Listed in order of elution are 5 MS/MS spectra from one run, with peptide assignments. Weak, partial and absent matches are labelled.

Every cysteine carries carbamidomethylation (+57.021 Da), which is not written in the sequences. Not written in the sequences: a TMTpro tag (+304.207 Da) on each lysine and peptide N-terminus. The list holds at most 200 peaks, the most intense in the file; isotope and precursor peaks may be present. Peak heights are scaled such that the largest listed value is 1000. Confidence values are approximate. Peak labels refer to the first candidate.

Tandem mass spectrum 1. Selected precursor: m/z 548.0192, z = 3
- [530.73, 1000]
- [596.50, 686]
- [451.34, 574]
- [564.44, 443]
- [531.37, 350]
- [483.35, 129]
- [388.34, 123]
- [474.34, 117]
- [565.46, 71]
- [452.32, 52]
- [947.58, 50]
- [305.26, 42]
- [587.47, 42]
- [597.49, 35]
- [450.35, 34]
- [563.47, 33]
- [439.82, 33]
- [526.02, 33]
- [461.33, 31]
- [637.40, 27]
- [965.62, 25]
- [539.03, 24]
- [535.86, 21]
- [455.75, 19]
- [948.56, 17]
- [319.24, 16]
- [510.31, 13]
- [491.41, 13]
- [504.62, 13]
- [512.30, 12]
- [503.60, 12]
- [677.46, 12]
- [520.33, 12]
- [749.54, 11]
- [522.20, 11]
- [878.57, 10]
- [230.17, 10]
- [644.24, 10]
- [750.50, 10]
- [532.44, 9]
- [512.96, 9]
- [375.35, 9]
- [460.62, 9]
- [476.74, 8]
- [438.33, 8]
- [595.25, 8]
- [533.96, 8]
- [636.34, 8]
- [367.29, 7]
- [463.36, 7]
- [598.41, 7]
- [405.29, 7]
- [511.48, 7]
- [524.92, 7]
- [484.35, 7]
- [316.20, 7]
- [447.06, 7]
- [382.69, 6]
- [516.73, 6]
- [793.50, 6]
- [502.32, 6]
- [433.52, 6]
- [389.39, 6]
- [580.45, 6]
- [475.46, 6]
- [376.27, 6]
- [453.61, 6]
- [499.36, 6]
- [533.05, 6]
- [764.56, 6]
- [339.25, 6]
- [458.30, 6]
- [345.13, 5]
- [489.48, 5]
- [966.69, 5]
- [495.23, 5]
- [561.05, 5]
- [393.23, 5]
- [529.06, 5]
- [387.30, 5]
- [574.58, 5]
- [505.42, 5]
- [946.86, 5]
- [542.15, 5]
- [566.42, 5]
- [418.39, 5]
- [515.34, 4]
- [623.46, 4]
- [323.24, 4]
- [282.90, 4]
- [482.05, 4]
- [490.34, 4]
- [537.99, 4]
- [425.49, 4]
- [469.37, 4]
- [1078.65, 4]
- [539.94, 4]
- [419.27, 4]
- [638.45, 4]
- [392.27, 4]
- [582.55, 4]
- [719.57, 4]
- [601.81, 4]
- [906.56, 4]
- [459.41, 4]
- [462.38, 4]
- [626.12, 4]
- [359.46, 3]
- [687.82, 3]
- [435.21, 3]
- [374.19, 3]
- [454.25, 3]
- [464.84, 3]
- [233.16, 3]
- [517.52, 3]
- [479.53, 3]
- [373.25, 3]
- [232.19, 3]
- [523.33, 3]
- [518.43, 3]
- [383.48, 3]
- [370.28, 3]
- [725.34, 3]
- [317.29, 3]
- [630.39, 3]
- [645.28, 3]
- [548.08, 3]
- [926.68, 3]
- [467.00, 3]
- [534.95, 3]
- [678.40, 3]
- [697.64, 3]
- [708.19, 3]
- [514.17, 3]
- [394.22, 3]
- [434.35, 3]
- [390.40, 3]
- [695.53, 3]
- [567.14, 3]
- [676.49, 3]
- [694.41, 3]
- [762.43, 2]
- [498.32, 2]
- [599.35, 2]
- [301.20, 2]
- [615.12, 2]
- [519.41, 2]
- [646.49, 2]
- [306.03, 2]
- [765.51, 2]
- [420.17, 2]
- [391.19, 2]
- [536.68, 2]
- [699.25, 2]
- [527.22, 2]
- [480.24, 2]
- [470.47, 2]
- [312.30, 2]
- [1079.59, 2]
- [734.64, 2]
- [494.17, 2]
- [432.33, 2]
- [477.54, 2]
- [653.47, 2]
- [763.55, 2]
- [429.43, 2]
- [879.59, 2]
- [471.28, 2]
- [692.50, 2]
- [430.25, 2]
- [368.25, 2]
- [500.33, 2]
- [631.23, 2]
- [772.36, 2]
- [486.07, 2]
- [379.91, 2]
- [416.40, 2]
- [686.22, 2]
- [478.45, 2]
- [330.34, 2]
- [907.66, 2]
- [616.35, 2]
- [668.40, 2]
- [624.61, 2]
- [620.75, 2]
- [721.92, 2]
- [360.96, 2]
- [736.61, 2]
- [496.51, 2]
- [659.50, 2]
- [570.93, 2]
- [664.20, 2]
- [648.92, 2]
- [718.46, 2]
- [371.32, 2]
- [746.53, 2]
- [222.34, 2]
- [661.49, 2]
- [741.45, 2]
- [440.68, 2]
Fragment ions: 530.73 is b7-H2O++, 596.50 is b8++, 451.34 is y1, 564.44 is y2, 483.35 is b6++, 474.34 is b6-H2O++, 565.46 is y2 M+1, 452.32 is y1 M+1, 947.58 is b6-H2O, 587.47 is b8-H2O++, 439.82 is b5++, 965.62 is b6, 948.56 is b6-H2O M+1, 966.69 is b6 M+1
Match: AFLLESLLK
Confidence in the match: firm
Precursor mass error: -0.3 ppm
From protein: Chromosome alignment-maintaining phosphoprotein 1 (CHAMP1, Q96JM3)
Residues: 746-754
Neutral mass: 1641.036 Da

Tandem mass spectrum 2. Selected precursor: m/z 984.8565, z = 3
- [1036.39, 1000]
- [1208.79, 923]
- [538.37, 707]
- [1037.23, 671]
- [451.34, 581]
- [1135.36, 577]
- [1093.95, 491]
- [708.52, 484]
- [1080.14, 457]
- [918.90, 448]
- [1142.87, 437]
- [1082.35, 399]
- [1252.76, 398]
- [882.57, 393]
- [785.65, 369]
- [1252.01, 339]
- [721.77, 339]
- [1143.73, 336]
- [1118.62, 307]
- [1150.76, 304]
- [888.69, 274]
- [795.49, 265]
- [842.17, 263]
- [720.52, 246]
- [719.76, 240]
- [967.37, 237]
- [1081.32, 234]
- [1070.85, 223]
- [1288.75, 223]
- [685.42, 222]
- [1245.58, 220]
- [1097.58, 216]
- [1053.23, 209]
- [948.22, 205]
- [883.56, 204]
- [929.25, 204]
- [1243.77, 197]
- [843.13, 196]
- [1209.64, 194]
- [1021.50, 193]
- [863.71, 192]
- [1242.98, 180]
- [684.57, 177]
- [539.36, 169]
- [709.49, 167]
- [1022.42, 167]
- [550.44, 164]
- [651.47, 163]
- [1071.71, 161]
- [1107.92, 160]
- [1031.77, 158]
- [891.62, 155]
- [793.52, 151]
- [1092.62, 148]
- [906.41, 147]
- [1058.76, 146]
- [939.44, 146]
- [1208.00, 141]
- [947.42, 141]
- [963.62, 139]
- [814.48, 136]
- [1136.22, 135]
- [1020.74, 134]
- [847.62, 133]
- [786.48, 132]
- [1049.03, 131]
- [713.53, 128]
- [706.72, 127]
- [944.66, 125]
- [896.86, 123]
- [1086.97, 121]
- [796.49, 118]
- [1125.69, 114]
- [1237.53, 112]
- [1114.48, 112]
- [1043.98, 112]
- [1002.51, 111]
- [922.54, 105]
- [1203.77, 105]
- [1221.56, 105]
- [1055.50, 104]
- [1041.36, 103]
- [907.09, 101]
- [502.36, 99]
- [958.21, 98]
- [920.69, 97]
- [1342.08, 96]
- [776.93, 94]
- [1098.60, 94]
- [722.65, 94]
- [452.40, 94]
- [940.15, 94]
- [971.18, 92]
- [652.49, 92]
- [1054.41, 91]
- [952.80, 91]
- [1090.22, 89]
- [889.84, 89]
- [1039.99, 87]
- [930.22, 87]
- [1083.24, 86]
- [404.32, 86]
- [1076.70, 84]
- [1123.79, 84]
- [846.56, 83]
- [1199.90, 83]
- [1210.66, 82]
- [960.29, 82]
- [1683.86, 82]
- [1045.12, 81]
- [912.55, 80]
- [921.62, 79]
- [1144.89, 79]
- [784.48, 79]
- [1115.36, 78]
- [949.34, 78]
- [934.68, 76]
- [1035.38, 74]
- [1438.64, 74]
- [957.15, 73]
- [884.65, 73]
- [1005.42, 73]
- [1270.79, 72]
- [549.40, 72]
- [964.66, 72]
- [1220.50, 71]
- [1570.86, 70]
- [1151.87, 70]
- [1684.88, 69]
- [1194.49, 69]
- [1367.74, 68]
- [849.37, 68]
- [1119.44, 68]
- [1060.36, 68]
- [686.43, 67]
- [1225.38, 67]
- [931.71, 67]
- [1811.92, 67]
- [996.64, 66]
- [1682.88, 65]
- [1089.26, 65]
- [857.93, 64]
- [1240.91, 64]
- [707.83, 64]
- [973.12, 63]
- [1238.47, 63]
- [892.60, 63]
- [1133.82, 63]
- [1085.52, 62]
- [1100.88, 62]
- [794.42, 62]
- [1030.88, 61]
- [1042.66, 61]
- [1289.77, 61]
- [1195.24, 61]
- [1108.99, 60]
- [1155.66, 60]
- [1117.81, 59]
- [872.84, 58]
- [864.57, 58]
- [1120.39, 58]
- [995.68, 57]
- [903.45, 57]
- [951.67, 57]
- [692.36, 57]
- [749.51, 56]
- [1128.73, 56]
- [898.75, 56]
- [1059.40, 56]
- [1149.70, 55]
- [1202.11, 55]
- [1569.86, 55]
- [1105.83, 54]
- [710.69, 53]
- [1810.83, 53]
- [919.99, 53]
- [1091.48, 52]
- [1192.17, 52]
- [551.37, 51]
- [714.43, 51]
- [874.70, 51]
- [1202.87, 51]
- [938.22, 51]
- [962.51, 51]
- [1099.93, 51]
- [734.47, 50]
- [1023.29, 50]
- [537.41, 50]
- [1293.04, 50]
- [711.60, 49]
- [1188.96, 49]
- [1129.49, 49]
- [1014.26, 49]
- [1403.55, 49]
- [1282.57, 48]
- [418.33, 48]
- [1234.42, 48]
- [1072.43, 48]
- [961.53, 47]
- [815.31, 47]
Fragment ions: 1036.39 is b16++, 538.37 is y2, 451.34 is y1, 708.52 is y4, 1142.87 is y8 or b19-H2O++, 1252.76 is y9-H2O, 882.57 is y6, 785.65 is b12++, 1252.01 is b21++, 795.49 is y5, 842.17 is b13++, 883.56 is y6 M+1, 1021.50 is b7, 539.36 is y2 M+1, 709.49 is y4 M+1, 651.47 is y3, 793.52 is y12++, 1092.62 is b8, 796.49 is y5 M+1, 1125.69 is y8-NH3, 452.40 is y1 M+1, 652.49 is y3 M+1, 404.32 is b1, 1683.86 is b13 M+1, 1438.64 is b11, 1270.79 is y9, 1367.74 is b10, 1811.92 is b14 M+1, 1682.88 is b13, 995.68 is y7, 903.45 is b6-NH3, 1569.86 is b12, 1810.83 is b14, 734.47 is b4
Match: VAMQDATAQM(+15.99)AMLQFISSGLSK
Confidence in the match: fair
Other possibilities: VAM(+15.99)QDATAQMAMLQFISSGLSK (speculative); VAMQDATAQMAM(+15.99)LQFISSGLSK (speculative)
Same sequence; the site is what is uncertain.
From protein: Aconitate hydratase, mitochondrial (ACO2, Q99798)
Residues: 96-117
Neutral mass: 2951.548 Da

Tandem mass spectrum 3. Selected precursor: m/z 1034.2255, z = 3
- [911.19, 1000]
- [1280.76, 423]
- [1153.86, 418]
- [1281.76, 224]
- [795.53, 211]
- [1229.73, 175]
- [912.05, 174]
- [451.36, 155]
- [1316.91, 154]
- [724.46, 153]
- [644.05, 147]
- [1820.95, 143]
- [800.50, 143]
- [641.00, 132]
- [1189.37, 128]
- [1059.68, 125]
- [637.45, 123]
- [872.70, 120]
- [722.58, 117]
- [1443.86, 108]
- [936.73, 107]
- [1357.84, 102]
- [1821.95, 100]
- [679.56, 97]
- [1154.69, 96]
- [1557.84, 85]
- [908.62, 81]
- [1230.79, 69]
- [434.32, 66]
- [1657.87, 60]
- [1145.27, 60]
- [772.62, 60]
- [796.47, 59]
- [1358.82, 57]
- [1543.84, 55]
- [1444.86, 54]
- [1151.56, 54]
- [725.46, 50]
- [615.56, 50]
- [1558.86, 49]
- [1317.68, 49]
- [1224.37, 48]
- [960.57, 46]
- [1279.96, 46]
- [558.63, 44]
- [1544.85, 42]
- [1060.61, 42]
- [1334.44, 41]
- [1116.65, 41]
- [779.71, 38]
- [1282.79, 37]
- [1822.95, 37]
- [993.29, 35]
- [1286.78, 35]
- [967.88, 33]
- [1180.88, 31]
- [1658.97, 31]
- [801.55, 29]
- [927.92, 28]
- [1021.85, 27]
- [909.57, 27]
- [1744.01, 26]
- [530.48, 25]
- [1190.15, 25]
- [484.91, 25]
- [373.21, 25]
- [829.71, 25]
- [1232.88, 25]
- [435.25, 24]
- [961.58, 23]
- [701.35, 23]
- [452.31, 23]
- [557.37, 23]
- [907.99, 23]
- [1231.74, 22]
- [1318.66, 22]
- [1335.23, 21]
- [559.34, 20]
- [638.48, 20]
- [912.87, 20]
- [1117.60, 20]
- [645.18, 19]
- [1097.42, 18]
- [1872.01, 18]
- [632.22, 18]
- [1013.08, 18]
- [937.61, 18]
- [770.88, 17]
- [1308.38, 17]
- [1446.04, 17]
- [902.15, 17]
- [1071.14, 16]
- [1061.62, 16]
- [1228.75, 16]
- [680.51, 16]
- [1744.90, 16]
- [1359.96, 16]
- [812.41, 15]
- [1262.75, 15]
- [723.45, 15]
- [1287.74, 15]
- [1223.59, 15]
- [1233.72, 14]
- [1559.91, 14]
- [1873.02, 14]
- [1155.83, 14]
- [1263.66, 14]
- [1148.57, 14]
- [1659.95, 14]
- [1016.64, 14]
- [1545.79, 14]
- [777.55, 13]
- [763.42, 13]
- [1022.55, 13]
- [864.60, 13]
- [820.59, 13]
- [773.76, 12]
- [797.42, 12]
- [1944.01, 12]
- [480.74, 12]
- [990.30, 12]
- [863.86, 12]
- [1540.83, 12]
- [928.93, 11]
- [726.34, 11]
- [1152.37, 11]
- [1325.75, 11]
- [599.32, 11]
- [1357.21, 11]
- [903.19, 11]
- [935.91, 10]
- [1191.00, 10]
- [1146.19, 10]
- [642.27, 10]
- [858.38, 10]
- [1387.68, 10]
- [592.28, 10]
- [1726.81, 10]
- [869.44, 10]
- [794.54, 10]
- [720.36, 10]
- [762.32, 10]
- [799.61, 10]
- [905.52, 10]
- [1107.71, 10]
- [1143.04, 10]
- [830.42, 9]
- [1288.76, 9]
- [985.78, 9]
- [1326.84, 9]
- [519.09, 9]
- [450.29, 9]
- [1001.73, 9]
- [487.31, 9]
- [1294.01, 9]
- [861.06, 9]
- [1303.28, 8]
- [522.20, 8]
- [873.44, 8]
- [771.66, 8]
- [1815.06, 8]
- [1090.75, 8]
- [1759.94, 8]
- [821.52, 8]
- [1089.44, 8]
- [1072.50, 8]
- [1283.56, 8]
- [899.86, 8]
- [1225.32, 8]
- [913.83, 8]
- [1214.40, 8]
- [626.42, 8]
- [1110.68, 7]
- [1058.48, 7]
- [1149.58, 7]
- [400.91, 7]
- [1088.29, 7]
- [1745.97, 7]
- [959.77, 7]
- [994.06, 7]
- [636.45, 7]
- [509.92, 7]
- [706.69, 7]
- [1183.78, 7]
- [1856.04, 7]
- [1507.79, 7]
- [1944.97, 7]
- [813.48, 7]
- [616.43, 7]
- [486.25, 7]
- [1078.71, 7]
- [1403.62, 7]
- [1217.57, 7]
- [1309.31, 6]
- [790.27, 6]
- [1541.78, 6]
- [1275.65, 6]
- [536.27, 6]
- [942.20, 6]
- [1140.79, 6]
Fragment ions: 911.19 is b14++, 1280.76 is y8, 1153.86 is b18++, 1281.76 is y8 M+1, 795.53 is y4, 1229.73 is b9, 451.36 is y1, 1316.91 is b21-H2O++, 724.46 is y3, 644.05 is b10++, 1820.95 is b14, 800.50 is b5, 641.00 is y8++, 1189.37 is b19++, 1059.68 is b7, 637.45 is y2, 872.70 is y11++, 722.58 is y9++, 1443.86 is y9, 936.73 is y13++, 1357.84 is b11, 1821.95 is b14 M+1, 679.56 is b11++, 1557.84 is y10, 908.62 is y5, 1230.79 is b9 M+1, 1657.87 is b13, 796.47 is y4 M+1, 1358.82 is b11 M+1, 1543.84 is b12, 1444.86 is y9 M+1, 725.46 is y3 M+1, 1558.86 is y10 M+1, 960.57 is b6, 1544.85 is b12 M+1, 1060.61 is b7 M+1, 1334.44 is y21++, 1116.65 is b8, 993.29 is y14++, 1286.78 is b10, 1658.97 is b13 M+1, 801.55 is b5 M+1, 1021.85 is y15++, 909.57 is y5 M+1, 1744.01 is y11, 829.71 is b13++, 1232.88 is b20++, 961.58 is b6 M+1, 701.35 is b4, 452.31 is y1 M+1, 907.99 is y12++, 638.48 is y2 M+1, 1117.60 is b8 M+1, 1744.90 is y11 M+1, 1287.74 is b10 M+1
Match: EPLGVCVGIGAWNYPFQIASWK
Confidence in the match: firm
Precursor mass error: +1.5 ppm
From protein: 4-trimethylaminobutyraldehyde dehydrogenase (ALDH9A1, P49189)
Residues: 145-166
Neutral mass: 3099.655 Da

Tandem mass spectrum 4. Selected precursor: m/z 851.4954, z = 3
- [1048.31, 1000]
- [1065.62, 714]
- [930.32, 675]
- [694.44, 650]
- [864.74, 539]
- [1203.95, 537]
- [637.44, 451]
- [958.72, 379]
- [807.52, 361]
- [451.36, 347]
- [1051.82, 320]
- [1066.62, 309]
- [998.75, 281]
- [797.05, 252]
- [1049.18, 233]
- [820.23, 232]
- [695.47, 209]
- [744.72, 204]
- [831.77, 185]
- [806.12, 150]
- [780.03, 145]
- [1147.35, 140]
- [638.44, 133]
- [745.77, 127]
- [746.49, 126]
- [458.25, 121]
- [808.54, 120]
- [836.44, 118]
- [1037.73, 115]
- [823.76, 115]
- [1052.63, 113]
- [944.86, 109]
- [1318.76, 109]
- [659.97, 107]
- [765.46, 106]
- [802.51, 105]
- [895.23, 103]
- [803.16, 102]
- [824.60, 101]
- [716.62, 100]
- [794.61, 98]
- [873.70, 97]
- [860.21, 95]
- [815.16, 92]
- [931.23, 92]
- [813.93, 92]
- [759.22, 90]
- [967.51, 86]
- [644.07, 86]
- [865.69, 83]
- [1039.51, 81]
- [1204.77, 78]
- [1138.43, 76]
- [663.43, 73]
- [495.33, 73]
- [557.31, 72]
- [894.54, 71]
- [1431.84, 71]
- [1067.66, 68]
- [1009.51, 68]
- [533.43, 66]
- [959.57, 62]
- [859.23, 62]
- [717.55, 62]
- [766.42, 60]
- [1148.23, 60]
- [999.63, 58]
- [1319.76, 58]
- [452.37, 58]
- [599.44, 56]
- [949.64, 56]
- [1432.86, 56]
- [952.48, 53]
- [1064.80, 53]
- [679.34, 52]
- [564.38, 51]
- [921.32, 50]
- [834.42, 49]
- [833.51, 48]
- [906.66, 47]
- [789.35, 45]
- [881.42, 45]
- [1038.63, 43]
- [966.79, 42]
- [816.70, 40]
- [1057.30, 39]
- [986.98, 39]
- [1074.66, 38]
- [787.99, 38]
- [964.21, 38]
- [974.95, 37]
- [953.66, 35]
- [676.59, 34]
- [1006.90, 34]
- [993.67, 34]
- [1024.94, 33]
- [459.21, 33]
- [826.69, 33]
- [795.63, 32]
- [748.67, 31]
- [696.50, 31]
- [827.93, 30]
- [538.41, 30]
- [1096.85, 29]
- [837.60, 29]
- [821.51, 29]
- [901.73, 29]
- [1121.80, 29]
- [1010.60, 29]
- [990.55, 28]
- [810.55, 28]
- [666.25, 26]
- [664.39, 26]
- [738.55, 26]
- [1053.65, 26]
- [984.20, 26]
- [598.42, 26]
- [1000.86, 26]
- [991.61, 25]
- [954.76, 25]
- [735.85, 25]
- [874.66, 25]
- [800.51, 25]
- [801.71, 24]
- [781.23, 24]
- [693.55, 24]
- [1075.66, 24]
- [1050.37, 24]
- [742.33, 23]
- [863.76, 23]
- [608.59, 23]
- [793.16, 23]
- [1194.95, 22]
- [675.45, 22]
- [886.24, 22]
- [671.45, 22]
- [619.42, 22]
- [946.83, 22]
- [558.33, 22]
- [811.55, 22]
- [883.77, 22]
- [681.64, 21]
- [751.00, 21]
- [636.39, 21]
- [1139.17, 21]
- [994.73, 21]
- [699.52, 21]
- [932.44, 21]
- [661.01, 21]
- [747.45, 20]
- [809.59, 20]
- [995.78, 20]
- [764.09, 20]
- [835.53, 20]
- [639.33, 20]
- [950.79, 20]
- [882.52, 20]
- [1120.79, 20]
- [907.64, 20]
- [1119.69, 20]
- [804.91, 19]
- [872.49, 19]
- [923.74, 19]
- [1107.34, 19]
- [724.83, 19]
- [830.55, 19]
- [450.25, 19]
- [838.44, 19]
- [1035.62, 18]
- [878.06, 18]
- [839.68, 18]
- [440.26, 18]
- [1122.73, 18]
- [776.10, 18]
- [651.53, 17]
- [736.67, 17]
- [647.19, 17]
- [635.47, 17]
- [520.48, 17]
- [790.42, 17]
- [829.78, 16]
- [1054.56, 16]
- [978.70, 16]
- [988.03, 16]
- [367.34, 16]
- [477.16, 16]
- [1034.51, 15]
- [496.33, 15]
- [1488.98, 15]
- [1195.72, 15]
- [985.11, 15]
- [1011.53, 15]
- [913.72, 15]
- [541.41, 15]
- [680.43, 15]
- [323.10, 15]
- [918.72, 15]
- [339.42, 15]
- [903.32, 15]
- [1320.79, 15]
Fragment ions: 1065.62 is b6, 930.32 is b14++, 694.44 is y3, 864.74 is b13-H2O++, 637.44 is y2, 958.72 is b15++, 807.52 is y4, 451.36 is y1, 1051.82 is b16++, 1066.62 is b6 M+1, 695.47 is y3 M+1, 744.72 is y11++, 638.44 is y2 M+1, 808.54 is y4 M+1, 1318.76 is b9, 659.97 is b9++, 716.62 is b10++, 873.70 is b13++, 815.16 is b12-H2O++, 1431.84 is b10, 1319.76 is b9 M+1, 452.37 is y1 M+1, 1432.86 is b10 M+1, 952.48 is b5, 906.66 is y5, 953.66 is b5 M+1, 993.67 is y6, 821.51 is b4-NH3, 675.45 is b3, 994.73 is y6 M+1, 907.64 is y5 M+1
Match: LQEYNIPGVIQSVIGWK
Confidence in the match: firm
Precursor mass error: -0.6 ppm
From protein: Phosphatidate cytidylyltransferase 2 (CDS2, O95674)
Residues: 312-328
Neutral mass: 2551.464 Da

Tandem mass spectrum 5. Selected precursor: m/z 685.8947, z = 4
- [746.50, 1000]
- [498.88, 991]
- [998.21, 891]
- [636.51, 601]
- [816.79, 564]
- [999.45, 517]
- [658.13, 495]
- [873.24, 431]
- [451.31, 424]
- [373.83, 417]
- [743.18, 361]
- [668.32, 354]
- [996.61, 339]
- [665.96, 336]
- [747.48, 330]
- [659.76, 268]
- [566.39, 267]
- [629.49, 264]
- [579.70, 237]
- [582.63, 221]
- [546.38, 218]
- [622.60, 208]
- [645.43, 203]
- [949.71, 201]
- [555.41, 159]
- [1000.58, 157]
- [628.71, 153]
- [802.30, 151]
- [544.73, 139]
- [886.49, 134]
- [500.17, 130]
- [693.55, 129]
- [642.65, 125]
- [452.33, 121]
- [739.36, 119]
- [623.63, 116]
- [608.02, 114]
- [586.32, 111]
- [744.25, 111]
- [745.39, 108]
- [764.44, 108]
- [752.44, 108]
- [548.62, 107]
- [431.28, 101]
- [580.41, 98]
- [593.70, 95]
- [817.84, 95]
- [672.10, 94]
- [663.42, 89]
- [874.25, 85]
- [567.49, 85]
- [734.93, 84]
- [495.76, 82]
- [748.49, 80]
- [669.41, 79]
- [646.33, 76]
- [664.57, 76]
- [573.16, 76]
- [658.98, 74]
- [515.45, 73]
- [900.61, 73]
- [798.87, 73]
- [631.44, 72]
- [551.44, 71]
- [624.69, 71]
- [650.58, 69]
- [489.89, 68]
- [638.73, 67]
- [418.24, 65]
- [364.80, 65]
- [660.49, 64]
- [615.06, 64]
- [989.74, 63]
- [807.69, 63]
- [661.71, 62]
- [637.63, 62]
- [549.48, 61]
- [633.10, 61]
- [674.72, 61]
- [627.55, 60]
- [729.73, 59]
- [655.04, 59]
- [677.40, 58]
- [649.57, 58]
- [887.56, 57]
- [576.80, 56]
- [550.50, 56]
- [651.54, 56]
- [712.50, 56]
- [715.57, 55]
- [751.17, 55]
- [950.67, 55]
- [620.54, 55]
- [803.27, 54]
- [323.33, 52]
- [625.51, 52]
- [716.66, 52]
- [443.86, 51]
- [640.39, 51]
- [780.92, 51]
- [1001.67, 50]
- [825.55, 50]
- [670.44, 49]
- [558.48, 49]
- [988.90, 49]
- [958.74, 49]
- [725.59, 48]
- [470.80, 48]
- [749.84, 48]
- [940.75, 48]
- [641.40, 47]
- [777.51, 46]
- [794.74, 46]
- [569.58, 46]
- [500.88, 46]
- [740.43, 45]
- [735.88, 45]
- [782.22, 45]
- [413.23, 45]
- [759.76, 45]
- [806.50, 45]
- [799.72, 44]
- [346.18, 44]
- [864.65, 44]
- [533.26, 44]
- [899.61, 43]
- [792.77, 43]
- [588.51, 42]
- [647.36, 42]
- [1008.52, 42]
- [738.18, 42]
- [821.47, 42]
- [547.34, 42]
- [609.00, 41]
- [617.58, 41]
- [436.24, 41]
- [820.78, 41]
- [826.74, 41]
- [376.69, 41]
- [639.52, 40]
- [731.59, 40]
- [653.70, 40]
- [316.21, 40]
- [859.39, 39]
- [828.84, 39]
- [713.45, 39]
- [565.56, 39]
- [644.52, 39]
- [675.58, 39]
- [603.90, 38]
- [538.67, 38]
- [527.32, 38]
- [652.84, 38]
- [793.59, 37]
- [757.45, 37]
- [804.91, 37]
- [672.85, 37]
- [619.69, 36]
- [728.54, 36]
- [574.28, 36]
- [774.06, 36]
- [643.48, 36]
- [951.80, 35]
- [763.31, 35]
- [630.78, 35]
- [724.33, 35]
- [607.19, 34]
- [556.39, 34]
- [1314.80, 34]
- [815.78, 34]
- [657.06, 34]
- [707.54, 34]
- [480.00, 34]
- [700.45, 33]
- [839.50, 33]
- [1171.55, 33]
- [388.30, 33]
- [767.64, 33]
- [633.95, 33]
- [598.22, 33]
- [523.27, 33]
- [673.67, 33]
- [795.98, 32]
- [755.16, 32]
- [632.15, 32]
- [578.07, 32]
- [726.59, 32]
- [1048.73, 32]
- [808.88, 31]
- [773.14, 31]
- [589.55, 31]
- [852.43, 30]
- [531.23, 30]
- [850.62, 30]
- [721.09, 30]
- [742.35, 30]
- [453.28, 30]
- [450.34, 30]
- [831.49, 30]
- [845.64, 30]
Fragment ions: 746.50 is b4, 498.88 is y6++, 998.21 is y15++, 816.79 is b12++, 873.24 is b13++, 451.31 is y1, 373.83 is b4++, 743.18 is b11++, 996.61 is y6, 747.48 is b4 M+1, 566.39 is y2, 546.38 is b2, 645.43 is b3, 949.71 is y14++, 555.41 is y7++, 693.55 is b10++, 452.33 is y1 M+1, 752.44 is y4, 663.42 is y3-H2O, 567.49 is y2 M+1, 734.93 is y10++, 646.33 is b3 M+1, 547.34 is b2 M+1
Match: IQVTPPGFQLVFLPFADDK
Confidence in the match: firm
Precursor mass error: +0.0 ppm
From protein: X-ray repair cross-complementing protein 6 (XRCC6, P12956)
Residues: 425-443
Neutral mass: 2739.550 Da

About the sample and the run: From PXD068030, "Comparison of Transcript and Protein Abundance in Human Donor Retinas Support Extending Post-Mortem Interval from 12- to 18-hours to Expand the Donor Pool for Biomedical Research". The sample originates from Homo sapiens. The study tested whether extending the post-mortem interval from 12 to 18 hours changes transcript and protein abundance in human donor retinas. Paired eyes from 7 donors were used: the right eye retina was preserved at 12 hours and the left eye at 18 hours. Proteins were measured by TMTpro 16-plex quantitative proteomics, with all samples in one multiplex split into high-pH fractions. Conditions of this sample: material: retina (macular punch inferior to fovea); mixed in multiplex: post-mortem interval 12 h and 18 h, 7 donors; fraction: high pH fraction 40% acetonitrile. Proteolytic enzyme: trypsin. For these measurements the instrument was Orbitrap Eclipse and fragmentation was done by CID. The fragment scans are low resolution (about ±0.5 m/z).